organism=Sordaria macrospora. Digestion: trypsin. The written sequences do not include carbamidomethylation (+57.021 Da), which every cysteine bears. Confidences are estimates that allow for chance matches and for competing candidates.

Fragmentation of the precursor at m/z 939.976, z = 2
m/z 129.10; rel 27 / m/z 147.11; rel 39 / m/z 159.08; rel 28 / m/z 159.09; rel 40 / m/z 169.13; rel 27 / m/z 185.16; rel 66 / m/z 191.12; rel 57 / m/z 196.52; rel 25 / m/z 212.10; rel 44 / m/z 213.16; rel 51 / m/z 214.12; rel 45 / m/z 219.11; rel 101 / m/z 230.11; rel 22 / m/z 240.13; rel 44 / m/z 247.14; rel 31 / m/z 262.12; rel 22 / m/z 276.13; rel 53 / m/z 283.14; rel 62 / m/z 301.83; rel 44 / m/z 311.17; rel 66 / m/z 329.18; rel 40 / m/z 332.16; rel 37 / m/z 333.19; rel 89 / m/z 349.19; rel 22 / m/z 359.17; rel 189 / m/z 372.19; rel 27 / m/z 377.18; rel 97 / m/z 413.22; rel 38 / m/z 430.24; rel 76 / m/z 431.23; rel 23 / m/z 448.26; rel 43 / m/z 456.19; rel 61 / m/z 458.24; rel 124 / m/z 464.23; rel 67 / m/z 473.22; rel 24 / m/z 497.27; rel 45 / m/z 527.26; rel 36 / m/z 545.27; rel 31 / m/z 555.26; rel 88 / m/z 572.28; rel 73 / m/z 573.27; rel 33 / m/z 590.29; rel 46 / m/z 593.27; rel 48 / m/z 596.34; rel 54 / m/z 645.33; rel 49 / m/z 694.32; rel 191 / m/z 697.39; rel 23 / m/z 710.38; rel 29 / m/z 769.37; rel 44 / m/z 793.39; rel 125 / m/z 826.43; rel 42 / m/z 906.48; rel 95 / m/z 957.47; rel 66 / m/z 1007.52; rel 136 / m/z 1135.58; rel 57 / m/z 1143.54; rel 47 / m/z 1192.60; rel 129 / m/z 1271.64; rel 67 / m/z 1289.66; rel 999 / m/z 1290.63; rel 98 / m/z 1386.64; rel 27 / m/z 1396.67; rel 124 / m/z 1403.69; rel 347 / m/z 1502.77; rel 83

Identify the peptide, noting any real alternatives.
1. FAGTVNPGQTLVTEMWK: high

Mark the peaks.
y_11 = 1289.66; y_12 = 1403.69; y_5 = 694.32; b_4-H2O = 359.17; y_8 = 1007.52; y_10 = 1192.60; y_6 = 793.39; b_5-H2O = 458.24; b_2 = 219.11; b_4 = 377.18; y_7 = 906.48; y_2 = 333.19; y_13 = 1502.77; b_6-H2O = 572.28; y_11-H2O = 1271.64; y_3 = 464.23; int. VNP = 311.17; int. LV-CO = 185.16; int. PGQ = 283.14; y_9 = 1135.58; a_2 = 191.12; int. PGQTLV = 596.34; b_3 = 276.13; int. LV = 213.16; y_11²⁺ = 645.33; y_4 = 593.27; b_6 = 590.29; int. PGQTL = 497.27; int. VN = 214.12; int. NP = 212.10; int. AGTV = 329.18; immonium W = 159.09; y_1 = 147.11; b_6-NH3 = 573.27; int. GT = 159.08; int. GTVN = 372.19; a_4 = 349.19; int. QT = 230.11

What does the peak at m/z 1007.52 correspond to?
At m/z 1007.52 the ion is y_8, which denotes the last 8 residues (TLVTEMWK), charge 1+.

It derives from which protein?
Peroxisomal hydratase-dehydrogenase-epimerase (SMACR_09269, A0A8S8ZHD1), residues 851 to 867.

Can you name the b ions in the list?
b2, b3, b4 and b6.